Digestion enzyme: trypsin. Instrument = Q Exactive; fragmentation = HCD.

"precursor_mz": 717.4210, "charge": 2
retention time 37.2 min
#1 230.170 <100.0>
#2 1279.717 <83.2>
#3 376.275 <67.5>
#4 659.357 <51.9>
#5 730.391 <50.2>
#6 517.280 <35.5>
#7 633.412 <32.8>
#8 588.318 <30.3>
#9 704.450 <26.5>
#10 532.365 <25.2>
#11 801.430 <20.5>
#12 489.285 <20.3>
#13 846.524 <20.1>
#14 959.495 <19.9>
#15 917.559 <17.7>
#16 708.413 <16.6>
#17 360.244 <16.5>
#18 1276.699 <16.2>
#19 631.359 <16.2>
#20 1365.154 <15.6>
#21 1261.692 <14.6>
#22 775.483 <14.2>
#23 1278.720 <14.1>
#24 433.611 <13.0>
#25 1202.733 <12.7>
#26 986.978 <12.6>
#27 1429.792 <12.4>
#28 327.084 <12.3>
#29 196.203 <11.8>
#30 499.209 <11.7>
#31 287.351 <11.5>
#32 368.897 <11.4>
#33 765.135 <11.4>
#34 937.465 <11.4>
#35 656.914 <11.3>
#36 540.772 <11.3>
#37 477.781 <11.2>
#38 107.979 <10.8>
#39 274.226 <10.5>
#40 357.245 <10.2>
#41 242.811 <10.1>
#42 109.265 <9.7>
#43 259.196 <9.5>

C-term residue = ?
K, lysine.

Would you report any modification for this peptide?
Yes, a TMT 6/10/11-plex tag on the N-terminus and a TMT 6/10/11-plex tag on K11.

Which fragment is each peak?
230.170  tag ion
376.275  y1
659.357  b5
730.391  b6
517.280  b3
633.412  y4
588.318  b4
704.450  y5
532.365  y3
801.430  b7
489.285  a3
846.524  y7
959.495  b9
917.559  y8
708.413  p-H2O++
360.244  a2
631.359  a5
775.483  y6
259.196  a1

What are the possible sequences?
[TMT6plex]-GTEAAAATGVK[TMT6plex]
Assignment confidence: confident

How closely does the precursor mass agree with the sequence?
Theoretical m/z 717.4218; mass error -1.2 ppm.

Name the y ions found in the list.
y1, y3, y4, y5, y6, y7 and y8.

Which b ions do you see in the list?
b3, b4, b5, b6, b7 and b9.

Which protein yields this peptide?
Serpin family A member 3 (SERPINA3, G1TM88), residues 365 to 375.